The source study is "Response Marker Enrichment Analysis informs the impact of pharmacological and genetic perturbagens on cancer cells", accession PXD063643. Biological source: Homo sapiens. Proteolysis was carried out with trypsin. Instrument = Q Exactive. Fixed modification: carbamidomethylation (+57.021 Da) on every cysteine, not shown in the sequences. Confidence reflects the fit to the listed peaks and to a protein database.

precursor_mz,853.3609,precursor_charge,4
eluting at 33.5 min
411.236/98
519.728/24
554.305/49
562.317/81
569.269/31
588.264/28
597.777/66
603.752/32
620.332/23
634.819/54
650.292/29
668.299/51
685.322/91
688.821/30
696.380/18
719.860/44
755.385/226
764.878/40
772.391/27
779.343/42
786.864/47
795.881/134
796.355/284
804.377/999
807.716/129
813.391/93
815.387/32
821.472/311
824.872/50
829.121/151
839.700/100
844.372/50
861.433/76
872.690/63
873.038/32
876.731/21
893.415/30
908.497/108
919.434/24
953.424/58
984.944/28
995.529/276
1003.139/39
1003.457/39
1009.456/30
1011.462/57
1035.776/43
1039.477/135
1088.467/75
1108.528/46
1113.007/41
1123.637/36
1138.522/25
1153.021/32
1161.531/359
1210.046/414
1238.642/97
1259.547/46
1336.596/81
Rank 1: AHSEKDQPPFGDS[Phospho]DDS[Phospho]VEADKSSPGIHLER - 0.90
Modified residues: phosphorylation on S13 and phosphorylation on S16
Bond coverage: 12 of 29
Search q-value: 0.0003
Taxon: Homo sapiens
Neutral mass: 3409.414 Da
Order not fixed by the main ion series: A1-D6, P9-F10, D12-V17, E18-A19, P24-I26, H27-R30
Peak identities:
ion	m/z
y7	821.472
b7	796.355
y9	995.529
y8	908.497
y7^2+	411.236
y11	1238.642
y10^2+	562.317
y16-98^2+	861.433
y20-98^2+	1088.467
b11^2+	597.777
b6	668.299
y15-17^2+	844.372
y4	554.305
y13^2+	719.860
b7-17	779.343
y10	1123.637
b10^2+	569.269
b8	893.415
b6-18	650.292